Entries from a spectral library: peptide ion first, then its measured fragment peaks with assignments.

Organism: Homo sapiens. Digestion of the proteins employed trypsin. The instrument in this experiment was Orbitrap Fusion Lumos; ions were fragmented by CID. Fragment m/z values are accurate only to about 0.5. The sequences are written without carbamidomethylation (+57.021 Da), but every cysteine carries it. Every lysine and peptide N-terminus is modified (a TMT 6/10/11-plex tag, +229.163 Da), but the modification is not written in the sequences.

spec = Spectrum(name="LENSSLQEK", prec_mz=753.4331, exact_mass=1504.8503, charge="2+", productMz=[230.2, 315.3, 343.3, 376.3, 444.4, 472.3, 487.4, 505.4, 546.1, 547.1, 558.4, 586.4, 604.2, 616.5, 632.4, 633.5, 645.4, 653.5, 673.4, 674.7, 675.8, 676.5, 721.5, 729.4, 730.6, 732.5, 733.4, 735.6, 736.4, 738.5, 742.5, 743.7, 744.8, 745.6, 746.5, 760.5, 813.2, 814.0, 833.6, 845.5, 855.6, 873.6, 888.9, 920.7, 1001.6, 1017.6, 1034.7, 1050.8, 1051.8, 1052.6, 1102.7, 1130.7, 1145.7, 1148.7, 1163.7, 1276.8, 1330.8, 1331.8, 1333.8, 1347.8, 1348.8, 1349.8, 1350.8, 1351.8], int=[0.263, 0.124, 0.223, 0.570, 0.103, 0.475, 0.051, 0.335, 0.090, 0.104, 0.065, 0.300, 0.110, 0.123, 0.063, 0.444, 0.072, 0.078, 0.243, 0.128, 0.066, 0.055, 0.060, 0.102, 0.120, 0.083, 0.111, 0.139, 0.067, 0.109, 0.054, 0.048, 1.000, 0.049, 0.142, 0.154, 0.062, 0.068, 0.297, 0.066, 0.092, 0.282, 0.048, 0.299, 0.386, 0.076, 0.688, 0.151, 0.122, 0.089, 0.054, 0.630, 0.068, 0.177, 0.603, 0.330, 0.156, 0.089, 0.095, 0.723, 0.677, 0.253, 0.563, 0.459], ann=["", "a_1", "b_1", "y_1", "a_2", "b_2", "y_2-H2O", "y_2", "", "", "a_3", "b_3", "", "y_3-NH3", "", "y_3", "a_4", "", "b_4", "", "", "", "", "y_4-NH3", "", "a_5", "", "", "", "", "b_5-H2O", "", "parent-H2O 2+", "", "y_4", "b_5", "", "", "y_5", "a_6", "b_6-H2O", "b_6", "", "y_6", "b_7", "y_7-NH3", "y_7", "", "", "", "a_8", "b_8", "y_8-H2O", "", "y_8", "", "", "", "", "", "", "", "", ""])
ID confidence: 0.99

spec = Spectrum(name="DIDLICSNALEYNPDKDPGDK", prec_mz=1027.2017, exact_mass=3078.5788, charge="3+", productMz=[376.3, 473.4, 559.6, 573.4, 574.3, 616.6, 645.5, 646.5, 665.6, 685.4, 686.5, 722.4, 760.5, 799.6, 800.5, 804.2, 954.6, 959.6, 960.8, 962.6, 970.2, 982.9, 1009.6, 1011.5, 1061.1, 1141.4, 1161.0, 1198.0, 1204.8, 1209.4, 1210.3, 1218.1, 1218.7, 1231.7, 1232.6, 1252.9, 1254.5, 1255.3, 1275.9, 1312.2, 1329.8, 1330.8, 1344.8, 1345.8, 1353.1, 1353.8, 1368.8, 1426.3, 1450.8, 1453.3, 1462.0, 1463.1, 1463.8, 1469.8, 1470.8, 1473.8, 1474.8, 1636.8, 1637.9, 1750.9, 1751.9, 1863.9, 1963.0, 1964.0], int=[0.172, 0.061, 0.122, 0.162, 0.039, 0.108, 0.601, 0.178, 0.066, 0.039, 0.095, 0.051, 0.039, 0.163, 0.059, 0.107, 0.045, 0.036, 0.048, 0.040, 0.053, 0.037, 0.042, 0.042, 0.045, 0.083, 0.096, 0.049, 0.037, 0.079, 0.066, 0.353, 1.000, 0.048, 0.059, 0.033, 0.154, 0.041, 0.039, 0.050, 0.061, 0.074, 0.050, 0.043, 0.280, 0.039, 0.037, 0.059, 0.036, 0.048, 0.146, 0.077, 0.046, 0.039, 0.080, 0.064, 0.055, 0.047, 0.091, 0.070, 0.046, 0.033, 0.047, 0.069], ann=["y_1", "y_2-H2O", "y_6 2+", "b_3", "b_3 13C", "b_9 2+", "y_4", "y_4 13C", "y_8 2+", "", "b_4", "y_9 2+", "y_5", "b_5", "b_5 13C", "y_10 2+", "", "b_6", "y_13 2+", "", "", "", "", "", "y_15 2+", "y_16 2+", "b_16 2+", "y_17 2+", "", "", "", "b_17 2+", "", "b_9", "y_7", "", "y_18 2+", "", "", "", "y_8", "", "b_10", "b_10 13C", "b_20 2+", "", "", "", "", "", "", "", "", "", "", "b_11", "b_11 13C", "b_12", "", "b_13", "b_13 13C", "", "b_15", "b_15 13C"])
ID confidence: 0.99

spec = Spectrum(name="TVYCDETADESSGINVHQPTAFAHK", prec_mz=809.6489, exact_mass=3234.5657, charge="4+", productMz=[376.3, 430.3, 494.1, 501.3, 513.3, 541.1, 550.1, 550.9, 556.4, 576.6, 584.4, 593.4, 602.7, 608.8, 633.6, 634.5, 643.3, 651.9, 683.5, 690.2, 707.5, 713.6, 714.3, 732.1, 740.2, 741.1, 747.6, 751.2, 753.4, 754.5, 778.4, 792.4, 796.7, 801.2, 824.8, 825.7, 868.7, 869.6, 903.5, 904.4, 912.4, 913.3, 968.1, 977.0, 977.8, 986.4, 997.5, 998.5, 1000.6, 1001.7, 1026.3, 1034.4, 1035.1, 1055.3, 1070.1, 1071.1, 1098.6, 1099.6, 1112.1, 1120.9, 1169.6, 1170.6, 1284.6, 1363.4], int=[0.235, 0.173, 0.287, 0.163, 0.290, 0.327, 0.385, 0.208, 0.228, 0.406, 0.169, 0.314, 0.195, 0.216, 0.711, 0.353, 0.169, 0.283, 0.251, 0.169, 0.221, 0.307, 0.203, 0.180, 0.758, 0.338, 0.165, 0.158, 0.403, 0.281, 0.163, 0.206, 0.316, 0.244, 0.444, 0.485, 1.000, 0.586, 0.184, 0.209, 0.984, 0.317, 0.183, 0.353, 0.172, 0.164, 0.516, 0.370, 0.380, 0.454, 0.176, 0.707, 0.531, 0.161, 0.416, 0.169, 0.250, 0.220, 0.158, 0.260, 0.349, 0.183, 0.186, 0.251], ann=["y_1", "b_2", "", "", "y_2", "", "", "", "", "", "y_3", "b_3", "", "", "y_9 2+", "", "", "", "", "", "b_10 2+ or y_18-H2O 3+", "y_18 3+ or y_4-H2O", "", "", "", "", "", "", "b_4", "", "", "", "y_12 2+", "", "y_13 2+", "", "y_14 2+", "", "y_6", "", "y_15 2+", "", "", "y_16 2+ or b_16-H2O 2+", "", "", "b_6", "b_6 13C", "y_7", "", "", "y_17 2+", "", "", "", "", "b_7", "b_7 13C", "", "", "b_8", "b_8 13C", "b_9", ""])
ID confidence: 0.99

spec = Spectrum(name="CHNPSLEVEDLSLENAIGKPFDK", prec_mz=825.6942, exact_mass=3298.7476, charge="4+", productMz=[313.3, 368.4, 376.3, 415.3, 528.4, 529.4, 534.5, 547.1, 547.9, 575.6, 576.5, 583.9, 584.6, 632.2, 648.6, 667.8, 705.9, 706.7, 713.5, 724.4, 725.2, 735.5, 736.5, 737.5, 763.0, 780.8, 788.9, 789.6, 790.3, 796.9, 797.6, 806.5, 808.4, 809.7, 842.5, 845.8, 846.6, 850.7, 854.0, 854.9, 856.4, 862.9, 889.3, 890.1, 926.9, 927.5, 928.2, 945.9, 984.3, 985.1, 1003.4, 1019.8, 1020.6, 1067.9, 1068.7, 1076.4, 1077.2, 1104.9, 1105.6, 1113.5, 1114.2, 1118.1, 1283.6, 1284.3], int=[0.051, 0.033, 0.031, 0.070, 0.062, 0.022, 0.048, 0.094, 0.022, 0.222, 0.035, 0.029, 0.024, 0.082, 0.033, 0.033, 0.070, 0.063, 0.025, 0.032, 0.061, 0.583, 0.311, 0.061, 0.120, 0.023, 0.039, 0.120, 0.026, 0.029, 0.062, 0.056, 0.021, 0.098, 0.021, 0.056, 0.029, 0.130, 0.106, 0.029, 1.000, 0.024, 0.112, 0.053, 0.039, 0.080, 0.071, 0.025, 0.063, 0.044, 0.040, 0.209, 0.156, 0.054, 0.047, 0.223, 0.236, 0.111, 0.107, 0.149, 0.121, 0.025, 0.048, 0.065], ann=["", "", "y_1", "", "", "", "", "y_5 2+", "", "y_6 2+", "", "b_8 2+", "", "y_7 2+", "", "", "", "", "", "", "", "y_4", "y_4 13C", "", "", "", "", "", "", "", "", "", "b_5-NH3", "", "", "", "", "", "", "", "", "", "y_12 2+", "", "b_14 2+", "", "", "", "", "", "", "b_16 2+", "", "", "", "b_17 2+", "", "b_18 2+", "", "", "", "", "", ""])
ID confidence: 0.99